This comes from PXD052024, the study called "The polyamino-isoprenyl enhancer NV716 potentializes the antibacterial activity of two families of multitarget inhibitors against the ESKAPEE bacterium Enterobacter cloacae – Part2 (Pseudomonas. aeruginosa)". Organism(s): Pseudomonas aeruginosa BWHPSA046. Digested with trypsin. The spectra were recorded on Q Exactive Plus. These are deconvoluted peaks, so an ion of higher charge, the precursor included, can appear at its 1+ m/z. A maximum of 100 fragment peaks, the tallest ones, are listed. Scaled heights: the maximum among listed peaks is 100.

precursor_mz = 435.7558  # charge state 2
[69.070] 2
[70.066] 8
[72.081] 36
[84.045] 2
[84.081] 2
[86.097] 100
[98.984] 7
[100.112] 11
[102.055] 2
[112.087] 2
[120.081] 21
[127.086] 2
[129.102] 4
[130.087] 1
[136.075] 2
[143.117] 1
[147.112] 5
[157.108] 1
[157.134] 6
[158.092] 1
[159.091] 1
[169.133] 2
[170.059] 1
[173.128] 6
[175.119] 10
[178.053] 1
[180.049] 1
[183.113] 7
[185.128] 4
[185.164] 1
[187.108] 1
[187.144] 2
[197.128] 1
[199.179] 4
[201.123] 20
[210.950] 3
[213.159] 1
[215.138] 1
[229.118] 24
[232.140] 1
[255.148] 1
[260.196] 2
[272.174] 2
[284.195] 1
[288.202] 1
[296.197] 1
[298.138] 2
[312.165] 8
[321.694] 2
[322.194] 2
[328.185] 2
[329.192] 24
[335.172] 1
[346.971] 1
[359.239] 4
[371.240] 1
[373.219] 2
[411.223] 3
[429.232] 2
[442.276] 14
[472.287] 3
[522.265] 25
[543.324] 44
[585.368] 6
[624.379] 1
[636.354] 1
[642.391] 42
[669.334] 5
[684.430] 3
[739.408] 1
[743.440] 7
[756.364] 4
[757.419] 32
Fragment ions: 86.097 -> immonium L/I; 543.324 -> y5; 642.391 -> y6; 72.081 -> immonium V; 757.419 -> y7; 329.192 -> y3; 229.118 -> b2; 201.123 -> a2; 442.276 -> y4; 175.119 -> y1; 312.165 -> y3-NH3; 70.066 -> immonium P; 411.223 -> b4-H2O; 328.185 -> b3; 187.144 -> TL-CO internal; 429.232 -> b4; 112.087 -> immonium R-NH3; 215.138 -> TL internal; 158.092 -> y1-NH3; 197.128 -> TL-H2O internal; 232.140 -> y2; 624.379 -> y6-H2O; 739.408 -> y7-H2O; 157.108 -> y1-H2O
What it could be:
- IDVTLPGR (99%)
Chemical formula: C38H67N11O12; Calculated monoisotopic mass: 869.4971 Da; Precursor error: -0.0 ppm; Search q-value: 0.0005; Protein's organism: Pseudomonas aeruginosa; Order not fixed by the main ion series: none